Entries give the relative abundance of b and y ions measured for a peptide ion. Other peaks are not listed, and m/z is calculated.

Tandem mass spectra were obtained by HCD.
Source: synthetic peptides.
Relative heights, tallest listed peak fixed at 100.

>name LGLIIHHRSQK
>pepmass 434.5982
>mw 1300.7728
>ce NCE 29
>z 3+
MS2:
138.089   1 y2++, 147.113   7 y1, 171.113   6 b2, 284.197   10 b3, 328.185   2 y5++, 362.203   2 y3, 396.715   14 y6++, 397.281   1 b4, 453.257   17 y7++, 509.799   20 y8++
518.305   4 y4, 566.341   21 y9++, 594.852   100 y10++, 655.363   16 y5, 792.422   13 y6, 905.506   5 y7
$$$$

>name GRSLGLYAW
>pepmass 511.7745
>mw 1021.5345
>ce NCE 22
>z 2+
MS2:
205.097   66 y1, 276.134   35 y2, 374.211   7 b7++, 409.730   12 b8++, 414.246   2 b4, 439.198   6 y3, 471.267   1 b5, 584.352   19 b6, 747.415   49 b7, 818.452   100 b8
$$$$

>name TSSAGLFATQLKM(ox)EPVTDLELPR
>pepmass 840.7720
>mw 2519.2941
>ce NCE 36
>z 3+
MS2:
175.119   12 y1, 189.087   24 b2, 272.172   26 y2, 276.119   3 b3, 385.256   27 y3, 404.178   5 b5, 514.298   10 y4, 517.262   3 b6, 627.382   55 y5, 722.379   7 y12++
742.409   15 y6, 778.921   3 y13++, 843.457   44 y7, 893.474   3 y15++, 928.993   5 y16++, 942.525   13 y8, 1002.527   9 y17++, 1039.578   100 y9, 1077.557   2 b11, 1087.580   4 y19++
1166.615   4 y21++, 1168.621   27 y10, 1315.656   21 y11, 1443.751   11 y12, 1556.835   4 y13
$$$$

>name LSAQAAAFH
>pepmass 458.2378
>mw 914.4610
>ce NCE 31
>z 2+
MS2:
156.077   100 y1, 201.123   29 b2, 272.160   2 b3, 303.145   33 y2, 322.661   7 y6++, 358.180   8 y7++, 374.182   19 y3, 400.219   4 b4, 401.696   3 y8++, 445.219   26 y4
471.256   4 b5, 516.257   60 y5, 644.315   14 y6, 715.352   32 y7, 802.384   32 y8
$$$$

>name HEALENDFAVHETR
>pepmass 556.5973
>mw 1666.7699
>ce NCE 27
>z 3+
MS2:
175.119   7 y1, 267.109   43 b2, 271.638   40 y4++, 276.167   31 y2, 290.640   2 b5++, 321.172   24 y5++, 338.146   10 b3, 347.661   3 b6++, 356.690   17 y6++, 405.175   16 b7++
405.209   28 y3, 430.225   28 y7++, 451.230   17 b4, 478.709   10 b8++, 487.738   3 y8++, 514.228   9 b9++, 542.268   100 y4, 544.760   10 y9++, 580.273   19 b5, 609.281   9 y10++
632.291   10 b11++, 641.337   50 y5, 665.823   9 y11++, 694.315   9 b6, 696.813   12 b12++, 701.341   34 y12++, 712.374   50 y6, 765.863   17 y13++, 809.342   71 b7, 859.442   16 y7
956.411   14 b8, 974.469   5 y8, 1027.448   24 b9, 1088.512   5 y9, 1126.516   14 b10, 1217.555   3 y10
$$$$

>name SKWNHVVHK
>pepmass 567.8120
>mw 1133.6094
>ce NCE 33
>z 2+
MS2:
147.113   84 y1, 216.134   72 b2, 284.172   62 y2, 310.187   4 y5++, 383.240   32 y3, 402.214   19 b3, 460.248   32 y7++, 482.309   22 y4, 494.759   35 b8++, 516.257   5 b4
524.296   23 y8++, 619.367   27 y5, 653.315   16 b5, 733.410   47 y6, 752.384   33 b6, 851.452   47 b7, 919.490   100 y7, 988.511   24 b8
$$$$

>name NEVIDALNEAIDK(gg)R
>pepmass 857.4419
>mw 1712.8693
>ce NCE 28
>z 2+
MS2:
175.119   7 y1, 244.093   74 b2, 343.161   100 b3, 417.257   37 y2, 456.245   15 b4, 532.284   24 y3, 571.272   9 b5, 629.823   3 y10++, 642.309   21 b6, 645.368   14 y4
686.365   10 y11++, 716.405   25 y5, 735.899   15 y12++, 755.393   12 b7, 800.420   8 y13++, 845.448   20 y6, 869.436   2 b8, 959.490   70 y7, 998.479   7 b9, 1069.516   6 b10
1072.575   45 y8, 1143.612   35 y9, 1182.600   2 b11, 1258.639   80 y10, 1297.627   1 b12, 1371.723   60 y11, 1470.791   10 y12
$$$$